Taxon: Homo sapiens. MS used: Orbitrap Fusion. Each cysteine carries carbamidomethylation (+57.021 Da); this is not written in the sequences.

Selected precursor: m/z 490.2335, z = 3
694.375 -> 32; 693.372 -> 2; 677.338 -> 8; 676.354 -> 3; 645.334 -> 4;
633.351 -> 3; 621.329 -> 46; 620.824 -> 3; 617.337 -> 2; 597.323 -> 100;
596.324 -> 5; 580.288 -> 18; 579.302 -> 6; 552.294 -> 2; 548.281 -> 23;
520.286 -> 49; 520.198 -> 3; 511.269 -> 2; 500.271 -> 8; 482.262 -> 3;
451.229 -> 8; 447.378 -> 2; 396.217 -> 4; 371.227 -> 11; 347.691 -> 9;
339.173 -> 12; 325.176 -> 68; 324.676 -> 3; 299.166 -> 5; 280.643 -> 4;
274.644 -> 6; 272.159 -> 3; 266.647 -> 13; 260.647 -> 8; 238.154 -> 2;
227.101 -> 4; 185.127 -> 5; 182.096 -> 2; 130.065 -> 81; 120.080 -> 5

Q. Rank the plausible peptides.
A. AR[+10.0083]SWS[+79.9663]PPPEVSR[+10.0083] (prob. 95%)

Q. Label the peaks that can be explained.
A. 597.32 is y5, 694.38 is y6, 580.29 is b5-H3PO4, 339.17 is b6-H3PO4²⁺, 371.23 is y3, 347.69 is y6²⁺, 500.27 is y4, 677.34 is b6-H3PO4, 299.17 is y5²⁺, 185.13 is y1, 227.10 is internal PE, 396.22 is y7²⁺, 482.26 is y4-H2O, 272.16 is y2, 511.27 is b4, 238.15 is b2

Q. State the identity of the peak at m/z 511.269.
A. m/z 511.269: b4, the first 4 residues (ARSW), charge 1+.

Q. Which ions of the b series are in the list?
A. b2 and b4.

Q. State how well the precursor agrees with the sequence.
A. Error +0.8 ppm vs. calculated m/z 490.2331.